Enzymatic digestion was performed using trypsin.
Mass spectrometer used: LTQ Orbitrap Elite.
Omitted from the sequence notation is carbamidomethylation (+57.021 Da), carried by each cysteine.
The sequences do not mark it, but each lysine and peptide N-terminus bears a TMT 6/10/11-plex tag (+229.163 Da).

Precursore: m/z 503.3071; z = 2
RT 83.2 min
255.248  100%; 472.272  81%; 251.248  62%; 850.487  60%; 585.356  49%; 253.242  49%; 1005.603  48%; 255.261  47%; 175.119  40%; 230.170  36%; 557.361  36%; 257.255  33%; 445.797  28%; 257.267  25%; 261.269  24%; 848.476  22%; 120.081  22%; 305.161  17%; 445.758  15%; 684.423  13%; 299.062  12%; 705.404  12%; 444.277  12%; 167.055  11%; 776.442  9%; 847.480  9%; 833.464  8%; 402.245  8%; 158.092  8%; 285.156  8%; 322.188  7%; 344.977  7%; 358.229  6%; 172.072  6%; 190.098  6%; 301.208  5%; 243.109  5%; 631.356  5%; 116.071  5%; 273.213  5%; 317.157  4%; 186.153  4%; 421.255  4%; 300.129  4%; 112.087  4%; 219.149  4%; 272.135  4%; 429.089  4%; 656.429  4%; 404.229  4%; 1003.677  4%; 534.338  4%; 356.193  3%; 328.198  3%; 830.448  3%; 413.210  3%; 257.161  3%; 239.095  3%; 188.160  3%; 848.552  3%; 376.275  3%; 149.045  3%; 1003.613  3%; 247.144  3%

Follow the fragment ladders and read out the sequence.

Precursor: m/z 503.3071; charge: 2+; neutral mass: 1004.600 Da.

Stepping through the y ions from the C-terminus, beginning from water plus a proton (19.018):
y1 175.119: +156.101 = R
y2 322.188: +147.069 = F
y3 421.255: +99.067 = V
y4 534.338: +113.083 = L/I
y6 705.404: +171.066 = a mass that would fit G + N
Step from the final y ion to the whole peptide (MH+): 300.20 = A with the terminal +229.16

Reading from the N-terminal end, the b series starts at a proton (1.007):
b1 301.208: +300.201 = A with the terminal +229.16
b2 358.229: +57.021 = G
b3 472.272: +114.043 = N
b4 585.356: +113.084 = L/I
b5 684.423: +99.067 = V
Mass difference, last b ion to MH+ minus H2O: 303.17 = a mass that would fit F + R

This spectrum was matched to AGNIVFR, which has a computed mass of 1004.597 Da. Caveat: nothing in these steps tells L from I.

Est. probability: 0.99
What each peak is:
  472.27 b3
  585.36 b4
  1005.60 parent
  175.12 y1
  230.17 intact tag
  557.36 a4
  120.08 F immonium
  305.16 y2-NH3
  684.42 b5
  705.40 y6
  444.28 a3
  158.09 y1-NH3
  285.16 internal-GNI
  322.19 y2
  358.23 b2
  301.21 b1
  631.36 y5-NH3
  273.21 a1
  421.26 y3
  112.09 R-NH3 immonium
  656.43 a5
  404.23 y3-NH3
  534.34 y4